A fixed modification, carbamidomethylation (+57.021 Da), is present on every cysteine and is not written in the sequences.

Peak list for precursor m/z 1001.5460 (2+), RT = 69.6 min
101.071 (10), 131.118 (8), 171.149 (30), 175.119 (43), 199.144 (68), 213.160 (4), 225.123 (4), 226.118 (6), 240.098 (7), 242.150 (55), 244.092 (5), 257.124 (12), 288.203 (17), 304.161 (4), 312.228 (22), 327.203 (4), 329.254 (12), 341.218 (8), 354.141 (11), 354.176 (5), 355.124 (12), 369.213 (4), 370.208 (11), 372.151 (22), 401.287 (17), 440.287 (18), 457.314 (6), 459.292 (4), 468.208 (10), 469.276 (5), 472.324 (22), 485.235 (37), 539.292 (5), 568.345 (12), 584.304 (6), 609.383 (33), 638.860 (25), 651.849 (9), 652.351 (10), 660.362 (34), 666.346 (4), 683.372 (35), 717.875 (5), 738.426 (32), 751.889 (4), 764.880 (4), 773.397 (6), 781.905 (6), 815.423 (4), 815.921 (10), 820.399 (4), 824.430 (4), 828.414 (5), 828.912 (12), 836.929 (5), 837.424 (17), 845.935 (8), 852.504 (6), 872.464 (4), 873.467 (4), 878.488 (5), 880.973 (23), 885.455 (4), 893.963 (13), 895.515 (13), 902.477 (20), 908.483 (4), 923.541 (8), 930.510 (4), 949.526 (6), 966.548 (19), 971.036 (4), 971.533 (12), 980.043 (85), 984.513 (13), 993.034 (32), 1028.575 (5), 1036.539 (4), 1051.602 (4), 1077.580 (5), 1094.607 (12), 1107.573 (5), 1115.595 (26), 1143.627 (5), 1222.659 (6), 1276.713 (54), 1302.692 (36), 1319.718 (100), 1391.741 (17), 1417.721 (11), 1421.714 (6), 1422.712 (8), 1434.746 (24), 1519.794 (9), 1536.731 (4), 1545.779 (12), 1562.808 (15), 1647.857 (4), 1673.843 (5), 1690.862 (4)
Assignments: 175.12 is y1+, 288.20 is y2+, 401.29 is y3+, 472.32 is y4+, 609.38 is y5+, 738.43 is y6+, 895.52 is y7+, 966.55 is y8+, 1094.61 is y9+, 1222.66 is y10+, 1319.72 is y11+, 660.36 is y11++, 1434.75 is y12+, 717.88 is y12++, 1562.81 is y13+, 781.91 is y13++, 1690.86 is y14+, 845.94 is y14++, 902.48 is y15++, 199.14 is b2+, 312.23 is b3+, 440.29 is b4+, 568.35 is b5+, 683.37 is b6+, 908.48 is b8+, 1036.54 is b9+, 1107.57 is b10+, 878.49 is y7-NH3+, 949.53 is y8-NH3+, 1077.58 is y9-NH3+, 539.29 is y9-NH3++, 1302.69 is y11-NH3+, 651.85 is y11-NH3++, 1417.72 is y12-NH3+, 1545.78 is y13-NH3+, 773.40 is y13-NH3++, 1673.84 is y14-NH3+, 836.93 is y14-H2O++, 837.42 is y14-NH3++, 893.96 is y15-NH3++, 666.35 is b6-NH3+, 171.15 is a2+, 993.03 is precursor-NH3++, 213.16 is VL internal, 226.12 is PQ internal, 242.15 is LQ internal, 244.09 is QD internal, 257.12 is QQ internal, 341.22 is VLQ internal, 354.18 is PQQ internal, 370.21 is LQQ internal, 372.15 is QQD internal, 469.28 is VLQQ internal, 485.24 is LQQD internal, 101.07 is immonium Q, 652.35 is y11-NH3++ 13C
ID: VVLQQDPQQAR[Deamidated]EHALLR
Confidence: 99%
Other possibilities: nothing close
Mods: citrullination on R11
Protein match: Periplakin (PPL, O60437)
Location: 1447-1463
Protein's organism: Homo sapiens
Precursor neutral mass: 2001.077 Da
Order not shown by the fragments: none

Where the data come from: The sample is from Homo sapiens. Recorded for this sample: material: saliva; clinical group: healthy; fraction: 2. The proteins were cleaved with trypsin. MS2 fragmentation method: HCD.